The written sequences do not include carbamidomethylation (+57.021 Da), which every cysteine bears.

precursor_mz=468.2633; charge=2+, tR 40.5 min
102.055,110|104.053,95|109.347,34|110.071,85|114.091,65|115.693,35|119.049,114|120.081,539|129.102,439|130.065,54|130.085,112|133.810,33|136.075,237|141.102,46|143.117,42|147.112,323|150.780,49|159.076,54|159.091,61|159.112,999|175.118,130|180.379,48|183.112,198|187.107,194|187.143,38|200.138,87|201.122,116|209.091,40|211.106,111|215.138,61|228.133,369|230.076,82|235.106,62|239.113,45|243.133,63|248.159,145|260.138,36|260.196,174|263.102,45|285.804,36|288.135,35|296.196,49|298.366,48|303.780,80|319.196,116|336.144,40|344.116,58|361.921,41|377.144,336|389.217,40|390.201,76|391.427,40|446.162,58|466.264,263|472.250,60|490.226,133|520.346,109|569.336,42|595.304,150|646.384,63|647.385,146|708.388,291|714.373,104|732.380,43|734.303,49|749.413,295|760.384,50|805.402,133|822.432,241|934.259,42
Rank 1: LNLEFATK [almost certain, 99%]
PTMs: none
Chemical formula: C43H70N10O13
Calculated mass: 934.5124 Da
Error: -0.4 ppm
Matched intensity: 40%
Cleavages seen: 7 of 7
Precursor neutral mass: 934.512 Da
What each peak is: [(102.055, "immonium E"), (120.081, "immonium F"), (129.102, "y1-H2O+"), (130.085, "y1-NH3+"), (147.112, "y1+"), (200.138, "a2+"), (211.106, "b2-NH3+"), (228.133, "b2+"), (248.159, "y2+"), (319.196, "y3+"), (390.201, "LEF internal"), (466.264, "y4+"), (595.304, "y5+"), (708.388, "y6+"), (805.402, "y7-NH3+"), (822.432, "y7+")]

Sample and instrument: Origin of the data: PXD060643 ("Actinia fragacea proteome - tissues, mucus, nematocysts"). Taxon: Actinia fragacea. Cleavage enzyme: trypsin. Precursors were fragmented using HCD; instrument: Q Exactive HF.